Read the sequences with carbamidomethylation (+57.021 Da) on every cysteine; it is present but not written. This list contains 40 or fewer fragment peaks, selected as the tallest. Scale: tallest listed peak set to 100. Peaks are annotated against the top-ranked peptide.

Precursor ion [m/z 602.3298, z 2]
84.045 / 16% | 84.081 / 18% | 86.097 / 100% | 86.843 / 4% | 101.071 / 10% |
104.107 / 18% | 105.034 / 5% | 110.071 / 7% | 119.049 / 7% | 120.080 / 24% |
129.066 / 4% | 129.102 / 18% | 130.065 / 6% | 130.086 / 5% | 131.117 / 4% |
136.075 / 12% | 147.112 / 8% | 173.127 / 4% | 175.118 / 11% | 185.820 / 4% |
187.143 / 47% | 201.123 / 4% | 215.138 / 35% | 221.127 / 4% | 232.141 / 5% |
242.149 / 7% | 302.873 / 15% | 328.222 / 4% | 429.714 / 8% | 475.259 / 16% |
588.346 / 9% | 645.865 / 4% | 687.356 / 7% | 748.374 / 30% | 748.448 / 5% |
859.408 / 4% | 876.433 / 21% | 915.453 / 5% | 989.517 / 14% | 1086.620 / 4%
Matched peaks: 84.05: imm Q-NH3, 86.10: imm L/I, 101.07: imm Q, 175.12: y1, 187.14: a2, 215.14: b2, 232.14: y2, 242.15: internal IQ, 328.22: b3, 429.71: y8-H2O^2, 475.26: y5, 588.35: y6, 748.37: y7, 859.41: y8-NH3, 876.43: y8, 989.52: y9
Top hit: TLIQCLGSVGR
Probability correct: 99%
Modified residues: only the fixed ones | Calculated monoisotopic mass: 1202.6441 Da | Mass error: +0.8 ppm | Matched intensity: 63% | Cleavages seen: 7 of 10 | Protein's organism: Mus musculus | Neutral mass: 1202.645 Da | Stretches of unproven order: T1-L2, G7-V9

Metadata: The biological material was derived from Mus musculus. Protease for the digest: trypsin. Instrument: Q Exactive; fragmentation: HCD.